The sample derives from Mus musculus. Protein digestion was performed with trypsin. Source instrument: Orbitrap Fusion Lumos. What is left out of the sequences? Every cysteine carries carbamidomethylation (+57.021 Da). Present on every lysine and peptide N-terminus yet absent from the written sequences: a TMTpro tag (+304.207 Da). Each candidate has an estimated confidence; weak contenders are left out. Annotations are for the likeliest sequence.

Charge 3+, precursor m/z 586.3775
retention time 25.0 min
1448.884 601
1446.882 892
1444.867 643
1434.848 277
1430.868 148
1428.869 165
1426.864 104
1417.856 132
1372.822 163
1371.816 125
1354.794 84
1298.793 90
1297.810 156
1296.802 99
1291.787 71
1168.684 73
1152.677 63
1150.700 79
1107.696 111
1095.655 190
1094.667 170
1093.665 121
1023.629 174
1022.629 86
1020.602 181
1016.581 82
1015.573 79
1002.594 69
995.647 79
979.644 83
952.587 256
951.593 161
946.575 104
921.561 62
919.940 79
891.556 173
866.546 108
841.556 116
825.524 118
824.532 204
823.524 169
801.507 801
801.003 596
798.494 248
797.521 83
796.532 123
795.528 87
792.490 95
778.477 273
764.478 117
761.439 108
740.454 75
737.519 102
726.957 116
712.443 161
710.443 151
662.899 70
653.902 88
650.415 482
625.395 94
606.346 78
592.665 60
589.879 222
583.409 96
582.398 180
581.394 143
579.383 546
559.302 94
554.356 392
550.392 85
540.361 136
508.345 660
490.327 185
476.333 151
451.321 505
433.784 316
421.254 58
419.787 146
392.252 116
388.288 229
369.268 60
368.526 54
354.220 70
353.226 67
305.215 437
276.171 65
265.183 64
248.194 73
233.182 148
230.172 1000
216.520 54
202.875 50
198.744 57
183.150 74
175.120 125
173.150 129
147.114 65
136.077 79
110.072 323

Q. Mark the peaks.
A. 305.22 [intact tag] | 369.27 [b_1(2+)] | 433.78 [b_2(2+)] | 451.32 [y_1] | 490.33 [b_3(2+)] | 508.35 [y_2] | 554.36 [b_4(2+)] | 579.38 [y_3] | 589.88 [b_5(2+)] | 625.40 [b_6(2+)] | 650.42 [y_4] | 653.90 [b_7(2+)] | 737.52 [b_1] | 761.44 [y_5-17] | 778.48 [y_5] | 891.56 [y_6] | 979.64 [b_3] | 1002.59 [y_7-18] | 1020.60 [y_7] | 1107.70 [b_4]

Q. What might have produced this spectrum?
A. KELQAAGK, very high

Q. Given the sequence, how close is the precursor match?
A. The calculated m/z equals 586.3749; accordingly, the error equals +4.4 ppm.

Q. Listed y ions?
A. y1, y2, y3, y4, y5, y6 and y7.

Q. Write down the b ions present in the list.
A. b1, b2, b3, b4, b5, b6 and b7.

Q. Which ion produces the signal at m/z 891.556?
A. The identity of the m/z 891.556 peak is y_6: the last 6 residues (LQAAGK), charge 1+.